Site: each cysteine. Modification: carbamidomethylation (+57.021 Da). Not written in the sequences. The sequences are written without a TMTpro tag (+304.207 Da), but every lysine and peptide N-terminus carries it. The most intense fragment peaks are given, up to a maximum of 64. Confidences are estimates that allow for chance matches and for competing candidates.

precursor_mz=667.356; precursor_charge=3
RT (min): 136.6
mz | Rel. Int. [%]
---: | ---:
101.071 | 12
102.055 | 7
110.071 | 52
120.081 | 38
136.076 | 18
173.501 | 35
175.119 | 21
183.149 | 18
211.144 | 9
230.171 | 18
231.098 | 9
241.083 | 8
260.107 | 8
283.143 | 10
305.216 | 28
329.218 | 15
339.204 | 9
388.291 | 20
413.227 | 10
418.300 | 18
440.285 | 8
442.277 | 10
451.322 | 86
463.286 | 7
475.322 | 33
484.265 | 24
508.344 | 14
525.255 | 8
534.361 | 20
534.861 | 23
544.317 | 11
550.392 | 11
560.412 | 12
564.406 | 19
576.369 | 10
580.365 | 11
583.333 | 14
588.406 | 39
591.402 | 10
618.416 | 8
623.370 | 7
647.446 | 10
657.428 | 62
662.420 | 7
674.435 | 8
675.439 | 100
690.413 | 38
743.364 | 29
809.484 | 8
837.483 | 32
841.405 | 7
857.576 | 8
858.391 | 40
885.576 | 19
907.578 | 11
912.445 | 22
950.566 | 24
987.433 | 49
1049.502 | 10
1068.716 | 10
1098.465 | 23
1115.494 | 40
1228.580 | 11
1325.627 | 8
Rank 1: LGLSPLQEDCVATHR (99%)
Modified residues: only the fixed ones
Chemical formula: C79[13C]7H143N23[15N]2O27S
Monoisotopic mass: 1999.0482 Da
Share of listed intensity explained: 54%
Bond coverage: 13 of 14
Protein: Hexokinase-2 (Hk2, O08528)
Position in protein: 359-373
Species: Mus musculus
Observed mass: 1999.046 Da
Order not fixed by the main ion series: T13-H14
Matched peaks: [(101.071, "imm Q"), (102.055, "imm E"), (110.071, "imm H"), (175.119, "y1"), (183.149, "PL-CO internal"), (211.144, "PL internal"), (260.107, "CV internal"), (305.216, "tag ion"), (339.204, "PLQ internal"), (413.227, "y3"), (418.300, "b1"), (475.322, "b2"), (484.265, "y4"), (560.412, "a3"), (583.333, "y5"), (588.406, "b3"), (647.446, "a4"), (657.428, "b4-H2O"), (675.439, "b4"), (743.364, "y6"), (857.576, "a6"), (858.391, "y7"), (885.576, "b6"), (987.433, "y8"), (1098.465, "y9-NH3"), (1115.494, "y9"), (1228.580, "y10"), (1325.627, "y11")]
Another precursor seems to contribute: GTINFLHADCDK, 3+, precursor 667.02. Ions: y1 451.322, b2 463.286, b3 576.369, b4 690.413, b5 837.483, y4 841.405, y5 912.445, b6 950.566, y6 1049.502

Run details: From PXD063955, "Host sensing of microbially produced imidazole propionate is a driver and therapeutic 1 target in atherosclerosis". Sample from Mus musculus. The protease here was trypsin. Which instrument and fragmentation? Orbitrap Fusion and HCD.